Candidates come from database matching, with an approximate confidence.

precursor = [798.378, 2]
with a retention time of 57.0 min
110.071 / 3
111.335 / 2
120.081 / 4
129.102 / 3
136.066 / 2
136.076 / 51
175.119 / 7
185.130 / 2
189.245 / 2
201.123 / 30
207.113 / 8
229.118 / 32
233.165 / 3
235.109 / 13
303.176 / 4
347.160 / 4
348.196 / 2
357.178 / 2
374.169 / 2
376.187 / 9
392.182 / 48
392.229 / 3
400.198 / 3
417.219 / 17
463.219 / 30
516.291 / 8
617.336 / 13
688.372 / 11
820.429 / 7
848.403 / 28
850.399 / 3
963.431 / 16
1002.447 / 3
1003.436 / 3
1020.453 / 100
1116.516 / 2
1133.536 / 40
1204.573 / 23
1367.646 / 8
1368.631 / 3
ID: DIYALGDC(+57.02)ATVNQR
Est. probability: 99%
PTMs: carbamidomethylation on C8
Intensity explained: 90%
Backbone bonds with an ion: 12 of 13
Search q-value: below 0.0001
From protein: NADH:ubiquinone reductase (non-electrogenic) (A0A3Q7HCS1)
Residues: 881-894
Species: Solanum lycopersicum
Residues whose order the peaks leave open: D1-I2
Annotated peaks: Imm-Y (136.076); y1 (175.119); AL internal (185.130); a2 (201.123); YA-CO internal (207.113); b2 (229.118); YA internal (235.109); y2 (303.176); ALGD internal (357.178); b3-H2O (374.169); b3 (392.182); y3 (417.219); b4 (463.219); y4 (516.291); y5 (617.336); y6 (688.372); y7 (848.403); y8 (963.431); y9-H2O (1002.447); y9 (1020.453); y10-NH3 (1116.516); y10 (1133.536); y11 (1204.573); y12 (1367.646)

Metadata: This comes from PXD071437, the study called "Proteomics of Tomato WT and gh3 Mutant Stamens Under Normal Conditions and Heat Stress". organism=Solanum lycopersicum. Sample details: strain: Micro-Tom; material: stamens from 10 mm floral buds. Digested with trypsin. The peptides were measured on Q Exactive.